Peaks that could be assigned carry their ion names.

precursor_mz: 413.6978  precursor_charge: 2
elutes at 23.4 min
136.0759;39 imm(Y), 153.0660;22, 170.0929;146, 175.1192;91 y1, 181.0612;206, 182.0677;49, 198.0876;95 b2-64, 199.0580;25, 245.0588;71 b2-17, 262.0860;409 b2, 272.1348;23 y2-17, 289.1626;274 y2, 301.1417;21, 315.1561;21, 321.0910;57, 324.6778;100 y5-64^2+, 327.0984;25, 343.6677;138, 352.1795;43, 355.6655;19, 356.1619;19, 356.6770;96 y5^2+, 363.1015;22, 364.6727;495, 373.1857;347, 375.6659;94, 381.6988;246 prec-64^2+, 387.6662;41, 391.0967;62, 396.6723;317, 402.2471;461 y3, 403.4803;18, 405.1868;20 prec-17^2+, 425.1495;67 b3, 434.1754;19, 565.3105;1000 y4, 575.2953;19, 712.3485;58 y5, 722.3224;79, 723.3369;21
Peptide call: NM[+15.9949]YINR, 99%
PTMs: oxidation on M2; Monoisotopic mass: 825.3803 Da; Error: +0.9 ppm; Bonds covered: 5 of 5; Protein match: Exocyst complex component 6 (EXOC6, Q8TAG9); Observed mass: 825.381 Da; Residues whose order the peaks leave open: none

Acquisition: The sample was prepared from Homo sapiens. Digestion of the proteins employed trypsin. The peptide ions were fragmented by HCD.